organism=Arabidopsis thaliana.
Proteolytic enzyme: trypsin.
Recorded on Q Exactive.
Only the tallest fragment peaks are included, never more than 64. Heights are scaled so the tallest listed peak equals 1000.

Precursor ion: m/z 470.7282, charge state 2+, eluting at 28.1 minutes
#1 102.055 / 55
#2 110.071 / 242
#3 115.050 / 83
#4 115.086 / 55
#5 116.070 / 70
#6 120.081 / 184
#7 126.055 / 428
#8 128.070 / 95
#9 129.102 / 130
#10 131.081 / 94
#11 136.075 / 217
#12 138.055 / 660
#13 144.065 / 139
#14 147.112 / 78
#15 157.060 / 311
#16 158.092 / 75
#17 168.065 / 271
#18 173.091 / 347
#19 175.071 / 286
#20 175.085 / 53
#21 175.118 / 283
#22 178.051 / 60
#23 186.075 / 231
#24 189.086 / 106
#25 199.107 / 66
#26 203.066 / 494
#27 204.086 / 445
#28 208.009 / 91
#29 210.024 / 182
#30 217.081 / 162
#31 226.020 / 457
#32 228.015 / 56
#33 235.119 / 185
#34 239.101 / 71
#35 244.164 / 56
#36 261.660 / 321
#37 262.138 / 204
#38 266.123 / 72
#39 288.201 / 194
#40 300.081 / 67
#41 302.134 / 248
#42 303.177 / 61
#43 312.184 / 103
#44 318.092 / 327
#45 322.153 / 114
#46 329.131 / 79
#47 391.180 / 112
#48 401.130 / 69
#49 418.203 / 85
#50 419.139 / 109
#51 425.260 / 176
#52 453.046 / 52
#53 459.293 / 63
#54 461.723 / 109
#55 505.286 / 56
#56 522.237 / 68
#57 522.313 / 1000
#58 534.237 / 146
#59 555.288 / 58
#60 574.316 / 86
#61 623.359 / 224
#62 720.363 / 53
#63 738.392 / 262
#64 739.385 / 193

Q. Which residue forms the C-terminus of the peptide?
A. Arginine, written R.

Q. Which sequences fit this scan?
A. SDDTPHLR (99%)

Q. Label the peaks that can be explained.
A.
mz,ion
522.313,y4
203.066,b2
318.092,b3
261.660,y4++
175.071,a2
175.118,y1
738.392,y6
110.071,imm H
623.359,y5
288.201,y2
739.385,y6 iso1
425.260,y3
419.139,b4
461.723,prec-H2O++
312.184,y5++
418.203,y7-H2O++
158.092,y1-NH3
401.130,b4-H2O
300.081,b3-H2O
303.177,y5-H2O++
505.286,y4-NH3

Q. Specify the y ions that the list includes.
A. y1, y2, y3, y4, y5 and y6.

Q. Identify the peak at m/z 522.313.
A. The identity of the m/z 522.313 peak is y4: the last 4 residues (PHLR), charge 1+.

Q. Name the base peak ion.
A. That's y4 at m/z 522.313, in other words the last 4 residues (PHLR), charge 1+.